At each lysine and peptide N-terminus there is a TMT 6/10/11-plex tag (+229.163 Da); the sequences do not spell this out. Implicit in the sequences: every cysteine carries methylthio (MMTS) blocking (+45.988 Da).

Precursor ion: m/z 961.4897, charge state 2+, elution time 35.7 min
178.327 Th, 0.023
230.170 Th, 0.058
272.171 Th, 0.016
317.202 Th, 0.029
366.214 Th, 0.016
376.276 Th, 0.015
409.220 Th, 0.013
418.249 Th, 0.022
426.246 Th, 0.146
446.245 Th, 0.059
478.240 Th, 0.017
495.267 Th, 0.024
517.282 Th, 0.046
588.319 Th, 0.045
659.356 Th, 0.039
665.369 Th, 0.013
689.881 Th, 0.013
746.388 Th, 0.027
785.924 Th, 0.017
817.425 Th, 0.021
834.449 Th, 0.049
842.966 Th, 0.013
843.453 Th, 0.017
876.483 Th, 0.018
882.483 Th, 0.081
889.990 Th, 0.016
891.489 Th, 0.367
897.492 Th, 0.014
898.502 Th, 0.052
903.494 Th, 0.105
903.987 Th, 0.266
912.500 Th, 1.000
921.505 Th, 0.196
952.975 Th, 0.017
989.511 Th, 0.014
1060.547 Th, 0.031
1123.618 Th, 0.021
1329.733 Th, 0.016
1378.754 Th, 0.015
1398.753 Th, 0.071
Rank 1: SEAAASATAALRS(+79.97)PGPR
Confidence: secure
Formula: C74[13C]4H134N24[15N]O29P; Monoisotopic mass: 1920.9621 Da; Mass error: +1.4 ppm; Backbone bonds with an ion: 12 of 16; Source protein: Junction-mediating and -regulatory protein (Jmy, Q9QXM1); Order taken from the database: T8-A9, L11-R12, P14-G15, P16-R17
Marked peaks: whole tag at 230.170, y2 at 272.171, b1 at 317.202, y4-NH3 at 409.220, a2 at 418.249, y4 at 426.246, b2 at 446.245, y5-H3PO4 at 495.267, b3 at 517.282, b4 at 588.319, b5 at 659.356, b12^2 at 665.369, y15-H3PO4^2 at 689.881, b6 at 746.388, b7 at 817.425, precursor-H3PO4^2 at 912.500, precursor-NH3^2 at 952.975, b9 at 989.511, b10 at 1060.547, b12 at 1329.733, y15-H3PO4 at 1378.754, b13-H3PO4 at 1398.753

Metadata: Derived from Mus musculus. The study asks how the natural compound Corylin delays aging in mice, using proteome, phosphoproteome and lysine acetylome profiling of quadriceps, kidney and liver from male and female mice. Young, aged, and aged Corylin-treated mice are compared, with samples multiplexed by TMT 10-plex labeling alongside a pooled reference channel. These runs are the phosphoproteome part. Digestion: trypsin. Instrument = Orbitrap Fusion Lumos.